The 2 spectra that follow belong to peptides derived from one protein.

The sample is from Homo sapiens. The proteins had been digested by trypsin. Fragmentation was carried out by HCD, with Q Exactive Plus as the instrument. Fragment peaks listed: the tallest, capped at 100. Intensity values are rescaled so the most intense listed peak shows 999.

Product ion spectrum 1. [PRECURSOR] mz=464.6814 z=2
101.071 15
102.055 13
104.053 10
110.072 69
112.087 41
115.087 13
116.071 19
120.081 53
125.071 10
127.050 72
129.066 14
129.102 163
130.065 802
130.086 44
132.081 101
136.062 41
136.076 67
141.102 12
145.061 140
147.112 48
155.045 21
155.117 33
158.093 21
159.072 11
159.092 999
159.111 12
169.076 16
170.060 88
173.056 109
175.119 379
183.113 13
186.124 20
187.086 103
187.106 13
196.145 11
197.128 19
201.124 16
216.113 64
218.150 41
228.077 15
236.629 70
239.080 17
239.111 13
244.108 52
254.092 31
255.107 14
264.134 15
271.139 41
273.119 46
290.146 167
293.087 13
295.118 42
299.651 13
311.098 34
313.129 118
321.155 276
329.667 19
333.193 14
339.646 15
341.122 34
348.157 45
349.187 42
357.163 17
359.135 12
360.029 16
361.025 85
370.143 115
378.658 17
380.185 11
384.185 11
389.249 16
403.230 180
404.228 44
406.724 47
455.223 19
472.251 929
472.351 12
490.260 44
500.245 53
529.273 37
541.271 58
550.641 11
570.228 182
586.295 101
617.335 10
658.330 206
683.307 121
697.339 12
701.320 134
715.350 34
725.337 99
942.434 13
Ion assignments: 175.119 y1, 290.146 y2, 403.230 y3, 570.228 y4, 378.658 y5^2, 173.056 b2, 359.135 b3, 158.093 y1-NH3, 273.119 y2-NH3, 472.251 y4-H3PO4, 236.629 y4-H3PO4^2, 658.330 y5-H3PO4, 329.667 y5-H3PO4^2, 370.143 y5-NH3^2, 715.350 y6-H3PO4, 155.045 b2-H2O, 341.122 b3-H2O, 145.061 a2, 216.113 int GW-CO, 244.108 int GW, 112.087 R-NH3 immonium, 159.092 W immonium
Putative peptide: DGWS[+79.9663]LDR
How sure: 0.99

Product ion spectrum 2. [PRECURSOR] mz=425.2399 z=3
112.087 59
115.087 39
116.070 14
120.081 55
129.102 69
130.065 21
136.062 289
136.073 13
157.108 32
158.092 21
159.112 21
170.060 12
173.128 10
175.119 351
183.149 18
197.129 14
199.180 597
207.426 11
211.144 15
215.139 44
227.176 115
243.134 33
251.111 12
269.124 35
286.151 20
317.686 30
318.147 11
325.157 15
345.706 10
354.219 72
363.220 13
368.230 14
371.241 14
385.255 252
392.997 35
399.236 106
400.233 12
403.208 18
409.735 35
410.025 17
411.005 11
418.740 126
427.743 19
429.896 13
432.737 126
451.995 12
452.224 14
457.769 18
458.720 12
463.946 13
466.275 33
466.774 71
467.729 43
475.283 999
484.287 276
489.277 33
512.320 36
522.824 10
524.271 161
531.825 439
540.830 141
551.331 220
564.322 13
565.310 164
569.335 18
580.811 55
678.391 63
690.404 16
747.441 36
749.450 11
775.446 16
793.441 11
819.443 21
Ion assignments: 175.119 y1, 385.255 y3, 325.157 y5^2, 403.208 y6^2, 467.729 y7^2, 524.271 y8^2, 580.811 y9^2, 227.176 b2, 157.108 y1-H2O, 158.092 y1-NH3, 368.230 y3-NH3, 551.331 y5-H3PO4, 354.219 y6-H3PO4^2, 418.740 y7-H3PO4^2, 458.720 y7-H2O^2, 475.283 y8-H3PO4^2, 531.825 y9-H3PO4^2, 199.180 a2, 183.149 int PI-CO, 211.144 int PI, 215.139 int LE-CO, 243.134 int LE, 286.151 int ER, 399.236 int LER, 512.320 int LLER, 112.087 R-NH3 immonium
Putative peptide: LLLERPS[+79.9663]PIR
How sure: 0.99

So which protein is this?
RNA-binding protein 15 (RBM15, Q96T37).

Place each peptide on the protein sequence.
DGWSLDR (619-625), LLLERPSPIR (694-703).

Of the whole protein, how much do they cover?
Residues covered: 17; residues in the protein: 977; coverage: 2%.